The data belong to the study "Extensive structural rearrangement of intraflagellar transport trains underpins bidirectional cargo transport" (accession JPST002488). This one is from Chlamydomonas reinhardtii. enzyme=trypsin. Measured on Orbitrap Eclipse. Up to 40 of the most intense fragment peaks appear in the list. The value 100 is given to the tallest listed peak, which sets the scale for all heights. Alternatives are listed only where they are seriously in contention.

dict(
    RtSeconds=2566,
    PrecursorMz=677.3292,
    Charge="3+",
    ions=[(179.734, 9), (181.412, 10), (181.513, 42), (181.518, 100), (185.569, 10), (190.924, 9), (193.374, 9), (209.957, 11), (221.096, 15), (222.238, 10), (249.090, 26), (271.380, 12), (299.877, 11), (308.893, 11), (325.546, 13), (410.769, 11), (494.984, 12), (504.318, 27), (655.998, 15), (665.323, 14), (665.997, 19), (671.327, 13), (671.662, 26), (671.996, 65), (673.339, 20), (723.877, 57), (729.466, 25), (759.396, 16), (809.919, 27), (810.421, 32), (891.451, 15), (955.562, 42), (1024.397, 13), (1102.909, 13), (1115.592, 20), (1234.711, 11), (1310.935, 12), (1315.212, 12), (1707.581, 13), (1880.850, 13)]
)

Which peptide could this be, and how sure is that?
{"M[Oxidation]TYTAPYAC[Carbamidomethyl]PEPKPFLK": "99%"}

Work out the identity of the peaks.
723.877: y12^2
955.562: y8
810.421: y14^2+i
809.919: y14^2
504.318: y4
671.662: p-17^3
249.090: b2
729.466: y6
1115.592: y9
759.396: y13^2
221.096: a2
655.998: p-64^3
891.451: y15^2
671.327: p-18^3

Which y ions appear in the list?
y4, y6, y8, y9, y12, y13, y14 and y15.